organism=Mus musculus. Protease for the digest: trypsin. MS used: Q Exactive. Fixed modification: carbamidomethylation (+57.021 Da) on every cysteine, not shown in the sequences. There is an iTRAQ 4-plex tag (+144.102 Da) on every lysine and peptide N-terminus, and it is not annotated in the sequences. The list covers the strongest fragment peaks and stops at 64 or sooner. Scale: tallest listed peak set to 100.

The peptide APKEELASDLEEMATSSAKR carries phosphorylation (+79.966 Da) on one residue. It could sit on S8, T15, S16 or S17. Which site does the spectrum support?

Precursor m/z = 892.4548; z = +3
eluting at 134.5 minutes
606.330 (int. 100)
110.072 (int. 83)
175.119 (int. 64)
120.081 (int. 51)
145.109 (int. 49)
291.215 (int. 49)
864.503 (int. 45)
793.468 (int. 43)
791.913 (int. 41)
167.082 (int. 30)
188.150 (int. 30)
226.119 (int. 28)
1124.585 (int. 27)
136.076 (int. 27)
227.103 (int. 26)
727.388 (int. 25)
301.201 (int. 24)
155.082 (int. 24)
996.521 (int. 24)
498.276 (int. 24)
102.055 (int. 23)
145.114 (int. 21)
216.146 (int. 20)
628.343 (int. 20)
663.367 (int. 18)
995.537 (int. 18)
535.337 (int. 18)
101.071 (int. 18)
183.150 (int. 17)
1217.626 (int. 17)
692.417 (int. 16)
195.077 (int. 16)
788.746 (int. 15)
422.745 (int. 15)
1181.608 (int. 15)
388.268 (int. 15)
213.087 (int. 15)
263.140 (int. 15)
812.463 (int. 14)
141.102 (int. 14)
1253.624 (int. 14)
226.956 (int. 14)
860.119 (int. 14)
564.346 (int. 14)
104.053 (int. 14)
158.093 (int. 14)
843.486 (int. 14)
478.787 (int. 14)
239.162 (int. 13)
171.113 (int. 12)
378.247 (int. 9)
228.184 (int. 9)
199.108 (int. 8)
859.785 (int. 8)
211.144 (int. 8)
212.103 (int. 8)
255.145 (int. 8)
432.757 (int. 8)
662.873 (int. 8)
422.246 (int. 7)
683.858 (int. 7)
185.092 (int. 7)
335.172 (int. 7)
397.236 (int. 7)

The modified site is S8, giving APKEELAS[Phospho]DLEEMATSSAKR. A modification at S8 accounts for y6 at 793.468, y7 at 864.503 and y9 at 1124.585, whereas one at T15 does not. Placement on S8 fits y6 at 793.468, y7 at 864.503 and y9 at 1124.585; placement on S16 does not. Agreement with y6 at 793.468, y7 at 864.503 and y9 at 1124.585 is found for S8 but not for S17.

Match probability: 90%
Interpreted peaks: immonium E 102.06, immonium M 104.05, tag ion 145.11, y1-NH3 158.09, y1 175.12, a1 188.15, b1 216.15, y6++ 397.24, b5++ 422.25, y7++ 432.76, b6++ 478.79, y8++ 498.28, b9-H3PO4++ 606.33, int PKEE 628.34, b10-H3PO4++ 662.87, y11++ 683.86, y5 692.42, b11-H3PO4++ 727.39, b12-H3PO4++ 791.91, y6 793.47, int PKEELA 812.46, b5 843.49, precursor-H3PO4+++ 859.79, precursor-H3PO4+++ isotope 860.12, y7 864.50, y8 995.54, y9 1124.59, y19-H3PO4++ 1181.61, y10 1253.62